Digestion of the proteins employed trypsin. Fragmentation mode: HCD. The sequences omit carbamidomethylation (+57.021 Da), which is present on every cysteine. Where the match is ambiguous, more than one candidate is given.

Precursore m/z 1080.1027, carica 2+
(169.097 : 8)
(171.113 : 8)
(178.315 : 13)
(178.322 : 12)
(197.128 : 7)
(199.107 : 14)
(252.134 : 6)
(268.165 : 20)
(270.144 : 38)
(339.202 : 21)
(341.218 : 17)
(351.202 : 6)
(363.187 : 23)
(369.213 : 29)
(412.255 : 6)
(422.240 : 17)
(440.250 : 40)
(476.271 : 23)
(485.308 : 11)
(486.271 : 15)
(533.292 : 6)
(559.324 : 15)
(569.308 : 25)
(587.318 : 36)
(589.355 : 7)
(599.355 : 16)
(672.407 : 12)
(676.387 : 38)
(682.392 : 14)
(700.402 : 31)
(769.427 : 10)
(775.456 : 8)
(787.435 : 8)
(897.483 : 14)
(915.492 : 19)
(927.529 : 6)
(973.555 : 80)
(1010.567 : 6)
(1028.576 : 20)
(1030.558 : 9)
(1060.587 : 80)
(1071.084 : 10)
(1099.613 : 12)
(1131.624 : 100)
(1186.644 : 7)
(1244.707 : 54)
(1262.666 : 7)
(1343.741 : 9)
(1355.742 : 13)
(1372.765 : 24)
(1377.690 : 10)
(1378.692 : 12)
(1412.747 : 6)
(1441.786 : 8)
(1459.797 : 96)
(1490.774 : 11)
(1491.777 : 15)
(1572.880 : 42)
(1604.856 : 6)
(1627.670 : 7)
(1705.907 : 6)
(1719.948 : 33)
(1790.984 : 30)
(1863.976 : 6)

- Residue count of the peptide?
  Its length is 21 residues.

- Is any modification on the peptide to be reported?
  No modifications to list.

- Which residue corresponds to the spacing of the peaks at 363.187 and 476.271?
  The gap is 113.084, which matches leucine or isoleucine (L/I), residue mass 113.084.

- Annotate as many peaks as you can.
  int PA (169.097) | a2 (171.113) | b2 (199.107) | b3-18 (252.134) | int PAV (268.165) | b3 (270.144) | int PAVA (339.202) | a4 (341.218) | b4-18 (351.202) | y3 (363.187) | b4 (369.213) | a5 (412.255) | b5-18 (422.240) | b5 (440.250) | y4 (476.271) | int PAVAF (486.271) | a6 (559.324) | b6-18 (569.308) | b6 (587.318) | y5 (589.355) | int PAVAFL (599.355) | a7 (672.407) | y6 (676.387) | b7-18 (682.392) | b7 (700.402) | b8-18 (769.427) | y7 (775.456) | b8 (787.435) | b9-18 (897.483) | b9 (915.492) | y9 (973.555) | b10-18 (1010.567) | b10 (1028.576) | y10 (1060.587) | b11 (1099.613) | y11 (1131.624) | b12 (1186.644) | y12 (1244.707) | y13-17 (1355.742) | y13 (1372.765) | y14-18 (1441.786) | y14 (1459.797) | y15 (1572.880) | y16 (1719.948) | y17 (1790.984)

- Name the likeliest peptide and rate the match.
  TPAVAFLSQLASPTVSILSEK (high)

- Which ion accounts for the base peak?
  m/z 1131.624: y11, the last 11 residues (ASPTVSILSEK), charge 1+.

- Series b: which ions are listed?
  b2, b3, b4, b5, b6, b7, b8, b9, b10, b11 and b12.